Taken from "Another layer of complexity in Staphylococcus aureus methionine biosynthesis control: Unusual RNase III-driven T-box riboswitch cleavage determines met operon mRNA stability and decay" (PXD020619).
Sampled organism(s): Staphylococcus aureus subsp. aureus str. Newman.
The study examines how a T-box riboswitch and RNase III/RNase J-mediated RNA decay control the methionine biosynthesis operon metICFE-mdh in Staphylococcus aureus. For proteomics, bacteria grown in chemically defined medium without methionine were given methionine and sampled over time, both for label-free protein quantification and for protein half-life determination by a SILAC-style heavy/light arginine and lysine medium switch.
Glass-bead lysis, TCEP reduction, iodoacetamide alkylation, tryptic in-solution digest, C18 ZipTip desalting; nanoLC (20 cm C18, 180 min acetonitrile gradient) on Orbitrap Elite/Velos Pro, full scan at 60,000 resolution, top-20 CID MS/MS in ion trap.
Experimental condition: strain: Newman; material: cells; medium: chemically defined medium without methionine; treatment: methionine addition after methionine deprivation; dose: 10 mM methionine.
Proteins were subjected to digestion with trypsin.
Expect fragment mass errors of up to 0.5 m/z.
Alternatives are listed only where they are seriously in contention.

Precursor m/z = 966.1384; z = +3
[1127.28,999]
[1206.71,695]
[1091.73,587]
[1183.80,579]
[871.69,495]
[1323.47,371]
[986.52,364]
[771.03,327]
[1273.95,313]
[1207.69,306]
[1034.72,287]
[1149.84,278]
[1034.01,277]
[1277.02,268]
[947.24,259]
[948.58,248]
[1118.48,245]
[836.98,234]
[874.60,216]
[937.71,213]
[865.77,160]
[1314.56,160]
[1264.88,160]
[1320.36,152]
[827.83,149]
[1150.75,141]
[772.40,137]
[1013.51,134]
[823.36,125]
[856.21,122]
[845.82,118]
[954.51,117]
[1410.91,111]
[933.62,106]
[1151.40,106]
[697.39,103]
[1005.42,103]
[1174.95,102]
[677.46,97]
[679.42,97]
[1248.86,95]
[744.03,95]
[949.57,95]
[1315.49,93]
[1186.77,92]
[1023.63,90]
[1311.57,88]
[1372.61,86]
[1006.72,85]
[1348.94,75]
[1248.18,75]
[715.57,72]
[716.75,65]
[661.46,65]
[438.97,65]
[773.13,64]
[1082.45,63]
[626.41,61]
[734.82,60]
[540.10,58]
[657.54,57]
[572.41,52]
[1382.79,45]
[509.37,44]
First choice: GTVSGEIADGK(+8)YGENGFGYDPIFYVPK(+8), probability 0.99
Chemical formula: C121[13C]12H190N26[15N]4O42
Theoretical neutral mass: 2895.3938 Da
Precursor error: -0.1 ppm
Cleavages seen: 20 of 26
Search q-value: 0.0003
Protein: dITP/XTP pyrophosphatase (SAV1152, P64309)
Matched peaks: 626.41 (b7-H2O) | 661.46 (y5) | 677.46 (y11++) | 697.39 (b8-H2O) | 715.57 (b8) | 744.03 (b15++) | 772.40 (b16++) | 827.83 (y14++) | 836.98 (b17-H2O++) | 856.21 (y15++) | 871.69 (y7) | 874.60 (b18++) | 937.71 (y16++) | 947.24 (b19-H2O++ or y26+++) | 986.52 (y8) | 1013.51 (b20++) | 1023.63 (b11) | 1034.01 (y18++) | 1091.73 (y19++) | 1118.48 (b22++ or y20-H2O++) | 1127.28 (y20++) | 1149.84 (y9) | 1150.75 (y9 iso1) | 1183.80 (y21++) | 1186.77 (b12) | 1206.71 (y10) | 1207.69 (y10 iso1) | 1248.18 (y22++) | 1264.88 (b24-H2O++) | 1273.95 (b24++) | 1277.02 (y23++) | 1320.36 (y24++) | 1323.47 (b25++) | 1372.61 (b14) | 1410.91 (y12)